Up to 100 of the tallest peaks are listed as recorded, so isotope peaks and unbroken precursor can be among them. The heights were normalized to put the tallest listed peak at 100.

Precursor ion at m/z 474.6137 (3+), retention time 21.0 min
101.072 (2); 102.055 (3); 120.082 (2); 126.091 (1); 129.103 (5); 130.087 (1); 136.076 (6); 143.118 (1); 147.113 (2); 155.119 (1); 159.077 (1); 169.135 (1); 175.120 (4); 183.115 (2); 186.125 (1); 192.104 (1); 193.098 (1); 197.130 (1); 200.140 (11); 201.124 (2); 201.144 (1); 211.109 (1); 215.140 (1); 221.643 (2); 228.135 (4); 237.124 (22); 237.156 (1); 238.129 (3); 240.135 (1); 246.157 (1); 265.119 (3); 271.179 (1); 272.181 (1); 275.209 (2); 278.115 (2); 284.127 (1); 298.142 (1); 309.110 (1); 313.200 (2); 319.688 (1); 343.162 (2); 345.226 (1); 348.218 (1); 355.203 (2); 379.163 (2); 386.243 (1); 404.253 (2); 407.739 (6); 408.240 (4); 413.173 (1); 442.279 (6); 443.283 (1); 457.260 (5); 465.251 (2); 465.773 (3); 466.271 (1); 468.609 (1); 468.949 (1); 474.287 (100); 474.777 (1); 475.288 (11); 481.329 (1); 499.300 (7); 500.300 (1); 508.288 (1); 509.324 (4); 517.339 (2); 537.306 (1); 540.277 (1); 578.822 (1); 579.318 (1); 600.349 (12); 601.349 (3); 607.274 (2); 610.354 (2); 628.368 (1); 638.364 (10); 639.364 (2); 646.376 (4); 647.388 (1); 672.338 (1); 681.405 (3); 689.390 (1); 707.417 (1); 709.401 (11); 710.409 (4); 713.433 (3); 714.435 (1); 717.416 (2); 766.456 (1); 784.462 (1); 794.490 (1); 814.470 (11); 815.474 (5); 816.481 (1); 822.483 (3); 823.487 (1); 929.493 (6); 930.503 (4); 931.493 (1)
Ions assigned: 102.055 (immonium E) | 120.082 (b2-NH3++) | 175.120 (y1) | 221.643 (y4++) | 246.157 (y2) | 313.200 (b3) | 319.688 (b6++) | 345.226 (y3) | 348.218 (y7-H2O++) | 355.203 (b7++) | 442.279 (y4) | 443.283 (y4 iso1) | 457.260 (y9++) | 468.609 (prec-H2O+++) | 468.949 (prec-H2O+++ iso1) | 481.329 (a5) | 499.300 (y5) | 500.300 (y5 iso1) | 509.324 (b5) | 600.349 (y6) | 601.349 (y6 iso1) | 638.364 (b6) | 639.364 (b6 iso1) | 681.405 (a7) | 709.401 (b7) | 710.409 (b7 iso1) | 713.433 (y7) | 714.435 (y7 iso1) | 766.456 (y8-H2O) | 794.490 (a8) | 822.483 (b8) | 823.487 (b8 iso1)
Sequence: RVGPVEALTGPVAR
Match confidence: 0.99
PTMs: none | Molecular formula: C62H108N20O18 | Calculated monoisotopic mass: 1420.8150 Da | Explained intensity: 27% | Observed mass: 1420.819 Da | Residues the ladder does not order: R1-G3, P4-V5
Likely interfering peptide: TYNIDPAEIEKK (3+), giving 147.113 (y1) | 265.119 (b2) | 275.209 (y2) | 379.163 (b3) | 404.253 (y3) | 517.339 (y4) | 607.274 (b5) | 646.376 (y5) | 717.416 (y6) | 814.470 (y7) | 929.493 (y8)

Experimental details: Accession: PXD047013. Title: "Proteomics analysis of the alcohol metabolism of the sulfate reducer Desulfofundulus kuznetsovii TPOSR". The sample originates from Desulfofundulus sp. TPOSR. Proteins were cut into peptides with trypsin. The instrument was Orbitrap Exploris 480, and the fragmentation method was HCD.